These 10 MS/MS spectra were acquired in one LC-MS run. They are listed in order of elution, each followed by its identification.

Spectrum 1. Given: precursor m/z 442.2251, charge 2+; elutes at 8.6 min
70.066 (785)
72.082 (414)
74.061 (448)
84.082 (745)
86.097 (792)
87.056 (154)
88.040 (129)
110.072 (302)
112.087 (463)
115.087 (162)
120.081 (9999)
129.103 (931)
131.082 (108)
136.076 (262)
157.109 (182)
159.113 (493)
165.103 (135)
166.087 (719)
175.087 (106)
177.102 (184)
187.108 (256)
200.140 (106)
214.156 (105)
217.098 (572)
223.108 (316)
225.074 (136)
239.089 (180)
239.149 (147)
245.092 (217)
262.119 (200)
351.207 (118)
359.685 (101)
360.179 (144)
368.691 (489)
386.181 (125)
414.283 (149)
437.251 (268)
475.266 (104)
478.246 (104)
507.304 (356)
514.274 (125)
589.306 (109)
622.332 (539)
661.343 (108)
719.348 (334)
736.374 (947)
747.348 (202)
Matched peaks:
166.087  y1 +F
223.108  y2 +G
351.207  y3 +K
507.304  y4 +R
622.332  y5 +D
736.374  y6 +N
368.691  y6^2
262.119  b2 +FN
661.343  b5 +DRK
359.685  b6^2 +G
719.348  y6-NH3
360.179  y6-NH3^2
245.092  b2-NH3
386.181  internal NDR
514.274  internal NDRK
84.082  Imm-K-NH3
87.056  Imm-N
88.040  Imm-D
112.087  Imm-R-NH3
120.081  Imm-F
Match: FNDRKGF 0.99
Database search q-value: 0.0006; Residues whose order the peaks leave open: none

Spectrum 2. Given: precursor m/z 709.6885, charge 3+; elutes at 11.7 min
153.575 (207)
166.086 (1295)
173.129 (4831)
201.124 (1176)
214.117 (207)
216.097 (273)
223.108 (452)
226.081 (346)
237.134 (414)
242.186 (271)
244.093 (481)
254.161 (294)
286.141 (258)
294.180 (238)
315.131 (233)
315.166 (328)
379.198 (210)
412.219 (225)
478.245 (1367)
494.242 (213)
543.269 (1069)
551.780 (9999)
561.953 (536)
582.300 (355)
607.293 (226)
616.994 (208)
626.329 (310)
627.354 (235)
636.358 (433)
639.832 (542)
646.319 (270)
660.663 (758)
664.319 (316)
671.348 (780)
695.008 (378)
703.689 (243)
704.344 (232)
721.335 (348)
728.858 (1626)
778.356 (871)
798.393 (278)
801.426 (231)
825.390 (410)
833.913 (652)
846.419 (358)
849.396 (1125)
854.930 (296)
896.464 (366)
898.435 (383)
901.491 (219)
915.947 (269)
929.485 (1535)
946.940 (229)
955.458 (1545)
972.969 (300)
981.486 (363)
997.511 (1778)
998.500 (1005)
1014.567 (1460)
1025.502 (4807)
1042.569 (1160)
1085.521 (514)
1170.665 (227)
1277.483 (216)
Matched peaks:
166.086  y1 +F
223.108  y2 +G
607.293  y7
664.319  y8 +G
721.335  y9 +G
778.356  y10 +G
849.396  y11 +A
551.780  y13^2 +PR
728.858  y16^2 +PQE
201.124  b2 +TV
315.166  b3 +N
671.348  b6 +EAR
896.464  b8 +PQ
1025.502  b9 +E
639.832  b11^2 +PR
846.419  b18^2
981.486  b21^2 +RGG
1085.521  y13-NH3
543.269  y13-NH3^2
798.393  y17-NH3^2
833.913  y18-NH3^2
898.435  y19-NH3^2
955.458  y20-NH3^2
915.947  b19-NH3^2
972.969  b21-NH3^2
173.129  a2
997.511  a9
703.689  prec-H2O^3
214.117  internal VN
216.097  internal NE-CO
226.081  internal NE-H2O
244.093  internal NE
254.161  internal RP
315.131  internal NEA
Match: TVNEARPQEPRAGGGGGGRGGF 0.99
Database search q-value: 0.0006; Residues whose order the peaks leave open: T1-V2, E4-R6, P7-Q8, P10-R11, R19-G20

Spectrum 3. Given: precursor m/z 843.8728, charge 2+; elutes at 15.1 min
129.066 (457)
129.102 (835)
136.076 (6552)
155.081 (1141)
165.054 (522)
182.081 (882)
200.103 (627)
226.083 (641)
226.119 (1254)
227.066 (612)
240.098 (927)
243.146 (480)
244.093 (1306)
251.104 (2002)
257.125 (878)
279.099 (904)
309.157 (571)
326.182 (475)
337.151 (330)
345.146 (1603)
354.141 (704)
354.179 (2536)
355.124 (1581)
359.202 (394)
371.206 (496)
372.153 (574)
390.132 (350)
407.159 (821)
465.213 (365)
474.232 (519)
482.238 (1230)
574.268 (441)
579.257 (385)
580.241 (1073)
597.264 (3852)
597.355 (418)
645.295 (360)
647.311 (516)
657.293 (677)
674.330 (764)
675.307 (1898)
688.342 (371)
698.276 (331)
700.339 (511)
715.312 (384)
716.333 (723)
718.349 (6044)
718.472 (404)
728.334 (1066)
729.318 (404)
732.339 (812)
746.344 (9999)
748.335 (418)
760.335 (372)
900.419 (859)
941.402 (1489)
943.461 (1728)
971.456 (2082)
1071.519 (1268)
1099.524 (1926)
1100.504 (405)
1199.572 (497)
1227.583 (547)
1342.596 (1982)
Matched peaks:
182.081  y1 +Y
345.146  y2 +Y
941.402  y8
359.202  b3 +TTR
474.232  b4 +D
675.307  b6 +NS
746.344  b7 +A
900.419  b9 +PG
971.456  b10 +A
1099.524  b11 +Q
1227.583  b12 +Q
1342.596  b13 +D
698.276  y5-H2O
657.293  b6-H2O
728.334  b7-H2O
729.318  b7-NH3
647.311  a6
718.349  a7
943.461  a10
1071.519  a11
1199.572  a12
129.066  internal GA
155.081  internal PG
200.103  internal AQ
226.119  internal APG
244.093  internal QD
251.104  internal DY-CO
257.125  internal QQ
279.099  internal DY
354.179  internal PGAQ
372.153  internal QQD
407.159  internal QDY
482.238  internal PGAQQ
597.264  internal PGAQQD
136.076  Imm-Y
Match: TTRDNSAPGAQQDYY 0.99
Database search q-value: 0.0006; Residues whose order the peaks leave open: T1-R3, N5-S6, P8-G9

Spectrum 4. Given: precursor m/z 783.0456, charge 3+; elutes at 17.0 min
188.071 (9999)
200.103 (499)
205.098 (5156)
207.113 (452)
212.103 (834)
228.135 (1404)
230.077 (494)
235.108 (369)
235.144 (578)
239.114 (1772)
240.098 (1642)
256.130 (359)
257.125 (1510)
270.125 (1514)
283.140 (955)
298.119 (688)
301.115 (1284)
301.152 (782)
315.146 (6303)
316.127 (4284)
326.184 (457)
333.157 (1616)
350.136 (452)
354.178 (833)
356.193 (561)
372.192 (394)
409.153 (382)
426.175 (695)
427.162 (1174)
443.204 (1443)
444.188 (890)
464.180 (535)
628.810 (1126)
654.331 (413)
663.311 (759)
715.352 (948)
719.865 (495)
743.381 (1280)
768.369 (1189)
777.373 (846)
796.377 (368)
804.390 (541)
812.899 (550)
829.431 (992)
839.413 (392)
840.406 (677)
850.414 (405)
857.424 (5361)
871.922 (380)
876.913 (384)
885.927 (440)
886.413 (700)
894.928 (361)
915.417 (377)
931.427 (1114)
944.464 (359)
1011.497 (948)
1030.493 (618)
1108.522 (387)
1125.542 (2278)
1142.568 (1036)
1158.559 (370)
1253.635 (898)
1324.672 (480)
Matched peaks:
205.098  y1 +W
333.157  y2 +Q
200.103  b3 +AAG
301.152  b4 +T
372.192  b5 +A
743.381  b8 +TNR
857.424  b9 +N
1011.497  b11 +PG
1125.542  b12 +N
1253.635  b13 +K
1324.672  b14 +A
719.865  b15^2 +N
777.373  b16^2 +D
812.899  b17^2 +A
315.146  y2-H2O
316.127  y2-NH3
443.204  y3-H2O
444.188  y3-NH3
871.922  y15-H2O^2
283.140  b4-H2O
354.178  b5-H2O
839.413  b9-H2O
840.406  b9-NH3
1108.522  b12-NH3
654.331  b14-NH3^2
768.369  b16-H2O^2
804.390  b17-NH3^2
829.431  a9
207.113  internal AY-CO
212.103  internal NP
228.135  internal VQ
230.077  internal ND
235.108  internal AY
257.125  internal QQ
301.115  internal AND
350.136  internal DAY
356.193  internal VQQ
464.180  internal NDAY
Match: AAGTATNRNPGNKANDAYVQQW 0.99
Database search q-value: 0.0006; Residues whose order the peaks leave open: A1-G3, T6-R8, P10-G11, Y18-Q20

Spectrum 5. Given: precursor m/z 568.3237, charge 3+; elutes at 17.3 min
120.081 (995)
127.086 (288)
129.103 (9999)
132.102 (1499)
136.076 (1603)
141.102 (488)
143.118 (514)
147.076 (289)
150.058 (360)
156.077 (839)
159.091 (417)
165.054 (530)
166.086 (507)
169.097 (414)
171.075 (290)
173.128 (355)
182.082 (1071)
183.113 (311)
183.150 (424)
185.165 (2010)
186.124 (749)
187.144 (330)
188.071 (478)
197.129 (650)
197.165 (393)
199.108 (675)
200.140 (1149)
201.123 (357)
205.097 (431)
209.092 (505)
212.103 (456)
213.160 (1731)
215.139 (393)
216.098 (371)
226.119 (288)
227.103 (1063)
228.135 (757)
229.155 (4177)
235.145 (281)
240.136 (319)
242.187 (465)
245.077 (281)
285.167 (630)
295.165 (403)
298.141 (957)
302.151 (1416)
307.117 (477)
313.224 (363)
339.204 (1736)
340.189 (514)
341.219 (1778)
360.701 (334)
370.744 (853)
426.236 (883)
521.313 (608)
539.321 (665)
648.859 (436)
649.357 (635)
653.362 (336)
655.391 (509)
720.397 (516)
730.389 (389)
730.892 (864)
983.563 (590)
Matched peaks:
182.082  y1 +Y
295.165  y2 +I
720.397  y6
360.701  y6^2
655.391  b5
983.563  b8 +ITN
136.076  Imm-Y
Match: ERKIQITNPEAKIY 0.90
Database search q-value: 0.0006; Residues whose order the peaks leave open: E1-Q5, I6-N8, P9-K12

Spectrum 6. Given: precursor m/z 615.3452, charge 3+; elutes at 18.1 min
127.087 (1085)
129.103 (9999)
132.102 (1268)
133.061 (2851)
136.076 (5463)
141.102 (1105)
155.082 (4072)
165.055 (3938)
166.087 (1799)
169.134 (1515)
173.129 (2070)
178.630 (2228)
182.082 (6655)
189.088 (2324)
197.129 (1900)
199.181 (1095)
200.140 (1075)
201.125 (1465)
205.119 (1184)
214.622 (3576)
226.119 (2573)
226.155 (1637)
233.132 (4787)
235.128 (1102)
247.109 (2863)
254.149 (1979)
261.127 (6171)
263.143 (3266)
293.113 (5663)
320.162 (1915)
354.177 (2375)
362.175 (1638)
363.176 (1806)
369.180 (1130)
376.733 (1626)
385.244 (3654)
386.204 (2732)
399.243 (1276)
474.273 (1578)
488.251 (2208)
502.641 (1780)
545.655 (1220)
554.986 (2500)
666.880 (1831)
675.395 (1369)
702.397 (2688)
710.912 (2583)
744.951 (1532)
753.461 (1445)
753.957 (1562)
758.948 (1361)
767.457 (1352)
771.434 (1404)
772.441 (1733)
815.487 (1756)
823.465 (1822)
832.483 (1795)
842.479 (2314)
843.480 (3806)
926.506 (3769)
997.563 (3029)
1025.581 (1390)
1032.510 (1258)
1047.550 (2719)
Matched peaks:
182.082  y1 +Y
1047.550  y9
214.622  b3^2 +RRD
399.243  b7^2
675.395  b12^2
710.912  b13^2 +A
767.457  b14^2 +I
293.113  y2-H2O
666.880  b12-NH3^2
702.397  b13-NH3^2
758.948  b14-NH3^2
823.465  b15-NH3^2
136.076  Imm-Y
Match: RRDKAGIPARVEAIEY 0.90
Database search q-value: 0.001; Residues whose order the peaks leave open: R1-D3, K4-I7, P8-E12

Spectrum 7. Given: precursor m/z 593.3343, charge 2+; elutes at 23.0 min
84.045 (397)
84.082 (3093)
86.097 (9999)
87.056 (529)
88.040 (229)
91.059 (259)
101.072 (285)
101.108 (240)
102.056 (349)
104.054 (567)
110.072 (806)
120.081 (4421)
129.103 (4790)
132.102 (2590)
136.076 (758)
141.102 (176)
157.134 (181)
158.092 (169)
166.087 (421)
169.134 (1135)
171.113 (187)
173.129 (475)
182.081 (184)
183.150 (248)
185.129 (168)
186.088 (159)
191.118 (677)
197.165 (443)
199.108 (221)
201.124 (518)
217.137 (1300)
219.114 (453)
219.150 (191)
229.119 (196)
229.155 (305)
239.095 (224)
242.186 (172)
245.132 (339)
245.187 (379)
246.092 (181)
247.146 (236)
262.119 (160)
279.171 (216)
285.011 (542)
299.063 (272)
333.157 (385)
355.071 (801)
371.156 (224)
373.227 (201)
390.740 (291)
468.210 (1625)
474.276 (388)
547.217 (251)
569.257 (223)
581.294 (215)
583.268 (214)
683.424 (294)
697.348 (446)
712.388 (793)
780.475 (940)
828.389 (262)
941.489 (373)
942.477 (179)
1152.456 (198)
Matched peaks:
132.102  y1 +L
245.187  y2 +L
712.388  y7
245.132  b2 +IM
373.227  b3 +K
474.276  b4 +T
217.137  a2
371.156  internal PASD
468.210  internal PPASD
581.294  internal PPASDL
84.082  Imm-K-NH3
86.097  Imm-L/I
88.040  Imm-D
101.108  Imm-K
104.054  Imm-M
Match: IMKTPPASDLL 0.95
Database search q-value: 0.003; Residues whose order the peaks leave open: I1-M2, P5-D9

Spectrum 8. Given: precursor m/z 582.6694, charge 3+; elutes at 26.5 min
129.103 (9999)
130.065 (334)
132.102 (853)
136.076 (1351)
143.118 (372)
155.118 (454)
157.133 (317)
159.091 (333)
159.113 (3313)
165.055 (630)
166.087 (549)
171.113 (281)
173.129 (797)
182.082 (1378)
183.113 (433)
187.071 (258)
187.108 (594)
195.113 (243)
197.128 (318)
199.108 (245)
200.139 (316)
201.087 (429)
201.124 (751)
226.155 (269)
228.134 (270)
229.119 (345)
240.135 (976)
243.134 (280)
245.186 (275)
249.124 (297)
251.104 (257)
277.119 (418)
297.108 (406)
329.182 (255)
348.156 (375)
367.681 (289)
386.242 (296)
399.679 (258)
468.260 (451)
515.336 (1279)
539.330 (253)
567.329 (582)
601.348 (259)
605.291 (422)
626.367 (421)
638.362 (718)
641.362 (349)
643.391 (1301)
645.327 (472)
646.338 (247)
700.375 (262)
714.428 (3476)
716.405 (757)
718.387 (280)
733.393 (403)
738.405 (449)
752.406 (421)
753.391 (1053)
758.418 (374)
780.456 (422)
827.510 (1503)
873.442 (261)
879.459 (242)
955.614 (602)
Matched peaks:
132.102  y1 +L
245.186  y2 +I
515.336  y5 +GGR
643.391  y6 +Q
714.428  y7 +A
827.510  y8 +I
955.614  y9 +K
716.405  y13^2
780.456  y14^2 +K
187.108  b2 +SV
386.242  b4 +KA
626.367  y6-NH3
645.327  b6-NH3
159.113  a2
329.182  internal KAE
348.156  internal AEF
Match: SVKAEFEKIAQGGRIL 0.99
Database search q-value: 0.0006; Residues whose order the peaks leave open: S1-V2, E5-E7, G12-R14

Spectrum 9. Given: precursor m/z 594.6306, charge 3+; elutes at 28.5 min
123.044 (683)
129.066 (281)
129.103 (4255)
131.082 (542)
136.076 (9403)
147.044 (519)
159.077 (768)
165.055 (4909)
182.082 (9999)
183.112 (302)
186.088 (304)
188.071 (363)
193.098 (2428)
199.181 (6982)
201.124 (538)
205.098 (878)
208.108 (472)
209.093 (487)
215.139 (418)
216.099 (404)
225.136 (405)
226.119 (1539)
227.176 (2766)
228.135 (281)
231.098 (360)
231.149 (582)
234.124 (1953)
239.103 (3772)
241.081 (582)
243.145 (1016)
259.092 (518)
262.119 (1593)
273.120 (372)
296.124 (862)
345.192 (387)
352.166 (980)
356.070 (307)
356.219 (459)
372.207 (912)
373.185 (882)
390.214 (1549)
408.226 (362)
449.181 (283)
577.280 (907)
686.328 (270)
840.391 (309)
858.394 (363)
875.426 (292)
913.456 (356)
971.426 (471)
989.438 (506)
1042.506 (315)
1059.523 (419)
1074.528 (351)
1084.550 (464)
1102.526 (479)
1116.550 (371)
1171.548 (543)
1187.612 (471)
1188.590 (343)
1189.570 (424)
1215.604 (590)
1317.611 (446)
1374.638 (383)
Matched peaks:
182.082  y1 +Y
239.103  y2 +G
296.124  y3 +G
227.176  b2 +LI
356.219  b3 +E
1215.604  b11
199.181  a2
1187.612  a11
129.066  internal AG
131.082  internal SA-CO
159.077  internal SA
183.112  internal IS-H2O
186.088  internal AGG
201.124  internal IS
216.099  internal SAG
228.135  internal GGI
231.098  internal EE-CO
241.081  internal EE-H2O
259.092  internal EE
273.120  internal SAGG
373.185  internal DRT
136.076  Imm-Y
Match: LIEEGGIDRTMISAGGY 0.90
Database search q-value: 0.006; Residues whose order the peaks leave open: E4-M11, I12-A14

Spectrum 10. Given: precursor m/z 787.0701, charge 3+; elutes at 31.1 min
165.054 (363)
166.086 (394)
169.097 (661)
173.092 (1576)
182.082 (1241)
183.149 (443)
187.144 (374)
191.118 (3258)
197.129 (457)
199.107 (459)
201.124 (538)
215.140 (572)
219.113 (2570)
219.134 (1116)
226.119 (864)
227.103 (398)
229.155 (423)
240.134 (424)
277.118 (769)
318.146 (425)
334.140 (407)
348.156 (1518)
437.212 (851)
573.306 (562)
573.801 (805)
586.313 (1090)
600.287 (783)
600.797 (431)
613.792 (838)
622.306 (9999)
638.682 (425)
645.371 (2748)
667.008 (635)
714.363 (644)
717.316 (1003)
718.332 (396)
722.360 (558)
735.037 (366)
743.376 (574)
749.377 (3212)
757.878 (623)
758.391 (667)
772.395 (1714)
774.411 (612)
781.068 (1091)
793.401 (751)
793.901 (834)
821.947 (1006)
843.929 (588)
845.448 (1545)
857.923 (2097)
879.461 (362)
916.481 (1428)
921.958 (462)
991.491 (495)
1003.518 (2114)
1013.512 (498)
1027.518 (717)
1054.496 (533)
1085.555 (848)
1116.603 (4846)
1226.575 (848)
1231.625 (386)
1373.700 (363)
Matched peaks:
219.134  y2 +SL
645.371  y6
774.411  y7 +E
845.448  y8 +A
916.481  y9 +A
1003.518  y10 +S
1116.603  y11 +L
1231.625  y12 +D
1373.700  y14 +AA
821.947  y16^2 +RL
879.461  y17^2 +D
173.092  b2 +TA
717.316  b7
437.212  b8^2 +R
622.306  b12^2
722.360  b14^2 +LS
757.878  b15^2 +A
793.401  b16^2 +A
857.923  b17^2 +E
921.958  b18^2 +Q
201.124  y2-H2O
1013.512  y19-NH3^2
1085.555  y21-NH3^2
1226.575  b12-NH3
613.792  b12-NH3^2
991.491  b19-NH3^2
781.068  prec-H2O^3
793.901  b16^2 13C
Match: TASGERDRLAADLSAAEQRAASL 0.99
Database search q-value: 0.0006; Residues whose order the peaks leave open: T1-A2, S3-R6, R19-A21, S22-L23

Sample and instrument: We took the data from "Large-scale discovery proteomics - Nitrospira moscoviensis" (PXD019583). This one is from Nitrospira moscoviensis. Sample conditions: strain: M-1; genome: NZ_CP011801.1; material: cells; medium: NOB mineral salts medium with nitrite; setting: membrane bioreactor, steady state; extract: membrane protein fraction (DDM solubilised). The protease here was chymotrypsin. Acquisition was done on Q Exactive.